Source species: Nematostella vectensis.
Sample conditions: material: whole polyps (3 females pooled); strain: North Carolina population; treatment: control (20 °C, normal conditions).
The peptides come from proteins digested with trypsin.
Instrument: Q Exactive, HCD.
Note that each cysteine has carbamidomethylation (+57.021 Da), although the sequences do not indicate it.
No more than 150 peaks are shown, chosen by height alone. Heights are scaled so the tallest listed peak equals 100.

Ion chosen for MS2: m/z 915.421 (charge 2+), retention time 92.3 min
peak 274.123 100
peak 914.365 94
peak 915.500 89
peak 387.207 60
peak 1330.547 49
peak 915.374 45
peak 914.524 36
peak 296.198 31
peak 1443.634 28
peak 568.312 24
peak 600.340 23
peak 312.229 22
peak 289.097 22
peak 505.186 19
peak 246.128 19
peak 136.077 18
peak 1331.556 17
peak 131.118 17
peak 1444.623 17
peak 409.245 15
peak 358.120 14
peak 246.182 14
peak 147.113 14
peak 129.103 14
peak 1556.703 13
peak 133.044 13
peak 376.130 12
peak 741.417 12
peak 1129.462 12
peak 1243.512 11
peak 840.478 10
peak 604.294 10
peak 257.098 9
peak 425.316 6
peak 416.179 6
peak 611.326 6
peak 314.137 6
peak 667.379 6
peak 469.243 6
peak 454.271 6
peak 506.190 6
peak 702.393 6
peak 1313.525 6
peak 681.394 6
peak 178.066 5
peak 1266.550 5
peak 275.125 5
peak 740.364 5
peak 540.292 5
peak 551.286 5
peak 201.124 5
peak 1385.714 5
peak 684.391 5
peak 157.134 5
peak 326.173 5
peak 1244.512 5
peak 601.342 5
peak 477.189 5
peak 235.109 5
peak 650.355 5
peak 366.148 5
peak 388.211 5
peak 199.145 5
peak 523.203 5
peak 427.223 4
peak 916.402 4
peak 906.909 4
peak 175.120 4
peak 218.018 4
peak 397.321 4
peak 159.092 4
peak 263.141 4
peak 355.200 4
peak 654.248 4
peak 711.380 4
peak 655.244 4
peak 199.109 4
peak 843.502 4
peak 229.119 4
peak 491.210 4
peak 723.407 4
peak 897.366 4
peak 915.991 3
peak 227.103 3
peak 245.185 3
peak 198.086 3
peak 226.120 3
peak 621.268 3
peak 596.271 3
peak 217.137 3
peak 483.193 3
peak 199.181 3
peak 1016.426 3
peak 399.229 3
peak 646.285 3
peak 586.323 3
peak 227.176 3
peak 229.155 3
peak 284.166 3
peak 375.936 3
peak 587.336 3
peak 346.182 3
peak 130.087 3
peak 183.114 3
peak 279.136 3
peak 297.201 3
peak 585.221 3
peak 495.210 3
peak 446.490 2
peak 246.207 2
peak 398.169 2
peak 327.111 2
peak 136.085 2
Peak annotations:
147.113 → y(1) +K
246.182 → y(2) +V
409.245 → y(3) +Y
540.292 → y(4) +M
611.326 → y(5) +A
740.364 → y(6) +E
1129.462 → y(9) +NCD
1243.512 → y(10) +N
1330.547 → y(11) +S
1443.634 → y(12) +L
1556.703 → y(13) +I
274.123 → b(2) +LC
387.207 → b(3) +I
129.103 → y(1)-H2O
130.087 → y(1)-NH3
229.155 → y(2)-NH3
1313.525 → y(11)-NH3
246.128 → a(2)
906.909 → prec-NH3 2+
183.114 → int. LS-H2O
199.181 → int. IL-CO
201.124 → int. LS
227.176 → int. IL
263.141 → int. YV
366.148 → int. AMY
133.044 → Imm-C(cam)
136.077 → Imm-Y
275.125 → b(2) isotope
388.211 → b(3) isotope
1244.512 → y(10) isotope
1331.556 → y(11) isotope
Interpretation: LCILSNNCDEAMYVK - 0.99
Modified residues: only the fixed ones; Calculated mass: 1828.8158 Da; Bonds covered: 11 of 14; Order not shown by the fragments: L1-C2, N7-D9